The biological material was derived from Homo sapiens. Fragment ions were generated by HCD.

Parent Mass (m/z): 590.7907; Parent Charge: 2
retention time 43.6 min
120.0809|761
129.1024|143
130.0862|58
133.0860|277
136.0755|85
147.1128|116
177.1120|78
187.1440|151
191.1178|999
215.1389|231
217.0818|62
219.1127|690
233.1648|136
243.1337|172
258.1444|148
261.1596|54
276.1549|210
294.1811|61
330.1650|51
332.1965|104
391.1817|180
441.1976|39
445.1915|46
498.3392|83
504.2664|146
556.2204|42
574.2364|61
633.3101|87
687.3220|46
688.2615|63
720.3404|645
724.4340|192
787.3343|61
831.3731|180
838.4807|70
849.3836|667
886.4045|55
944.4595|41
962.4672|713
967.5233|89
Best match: AFLESELDEK - very strong, 99%
PTMs: none | Molecular formula: C52H81N11O20 | Intensity explained: 82% | Bond coverage: 8 of 9 | Order not shown by the fragments: A1-F2
Ions assigned:
m/z 120.0809: imm. F
m/z 129.1024: y1-H2O
m/z 130.0862: y1-NH3
m/z 147.1128: y1
m/z 191.1178: a2
m/z 215.1389: internal-LE-CO
m/z 217.0818: internal-ES
m/z 219.1127: b2
m/z 233.1648: internal-FL-CO
m/z 243.1337: internal-LE
m/z 258.1444: y2-H2O
m/z 261.1596: internal-FL
m/z 276.1549: y2
m/z 330.1650: internal-LES
m/z 332.1965: b3
m/z 391.1817: y3
m/z 445.1915: internal-SELD
m/z 504.2664: y4
m/z 633.3101: y5
m/z 720.3404: y6
m/z 831.3731: y7-H2O
m/z 849.3836: y7
m/z 944.4595: y8-H2O
m/z 962.4672: y8